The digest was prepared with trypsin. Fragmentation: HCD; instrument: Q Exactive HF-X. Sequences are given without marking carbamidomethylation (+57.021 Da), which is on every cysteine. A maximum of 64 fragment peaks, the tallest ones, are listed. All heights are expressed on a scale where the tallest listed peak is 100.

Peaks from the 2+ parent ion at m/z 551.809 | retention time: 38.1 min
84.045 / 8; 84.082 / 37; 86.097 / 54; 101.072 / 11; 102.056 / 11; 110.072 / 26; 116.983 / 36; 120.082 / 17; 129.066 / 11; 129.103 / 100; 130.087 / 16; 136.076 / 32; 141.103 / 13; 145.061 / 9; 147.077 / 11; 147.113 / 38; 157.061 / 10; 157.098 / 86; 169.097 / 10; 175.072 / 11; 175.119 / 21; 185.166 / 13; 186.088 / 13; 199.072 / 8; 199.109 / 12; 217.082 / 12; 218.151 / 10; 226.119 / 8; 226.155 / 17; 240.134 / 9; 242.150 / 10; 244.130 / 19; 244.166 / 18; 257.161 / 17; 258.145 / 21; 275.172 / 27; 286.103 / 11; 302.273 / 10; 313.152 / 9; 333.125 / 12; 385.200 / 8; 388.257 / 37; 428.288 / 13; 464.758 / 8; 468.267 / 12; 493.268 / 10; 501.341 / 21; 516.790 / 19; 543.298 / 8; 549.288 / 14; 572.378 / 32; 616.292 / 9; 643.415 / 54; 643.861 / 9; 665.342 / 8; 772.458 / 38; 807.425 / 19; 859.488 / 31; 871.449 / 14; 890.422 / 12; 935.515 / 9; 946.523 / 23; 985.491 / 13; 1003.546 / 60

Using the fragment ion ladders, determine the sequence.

The neutral mass is 1101.603 Da for the 2+ precursor at m/z 551.809.

The y-ion series, read from the C-terminus, with a start of 19.018 (water plus a proton):
y1 147.113: +128.095 = K
y2 275.172: +128.059 = Q
y3 388.257: +113.085 = L/I
y4 501.341: +113.084 = L/I
y5 572.378: +71.037 = A
y6 643.415: +71.037 = A
y7 772.458: +129.043 = E
y8 859.488: +87.030 = S
y9 946.523: +87.035 = S
y10 1003.546: +57.023 = G
From the last y ion to the intact peptide (MH+): 99.06 = V

Series: b; read from: N-terminus; start: a proton (1.007):
b ion 157.098: +156.091 = a gap that could be R, or G + V
b ion 244.130: +87.032 = S

For the matched peptide, VGSSEAALLQK, the calculated mass is 1101.603 Da. Note that the steps do not separate L from I.

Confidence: near certain, 99%
Interpreted peaks: immonium E-H2O = 84.045, immonium K-NH3 = 84.082, immonium L/I = 86.097, immonium Q = 101.072, immonium E = 102.056, a2 = 129.103, y1-NH3 = 130.087, int(GS) = 145.061, int(SS-CO) = 147.077, y1 = 147.113, int(SS-H2O) = 157.061, b2 = 157.098, int(SS) = 175.072, int(SE-H2O) = 199.072, int(SE) = 217.082, b3-H2O = 226.119, int(LQ) = 242.150, b3 = 244.130, y2-H2O = 257.161, y2-NH3 = 258.145, y2 = 275.172, b4-H2O = 313.152, y3 = 388.257, y9-H2O(2+) = 464.758, y10-H2O(2+) = 493.268, y4 = 501.341, parent-NH3(2+) = 543.298, y5 = 572.378, y6 = 643.415, y7 = 772.458, y8 = 859.488, y9 = 946.523, y10 = 1003.546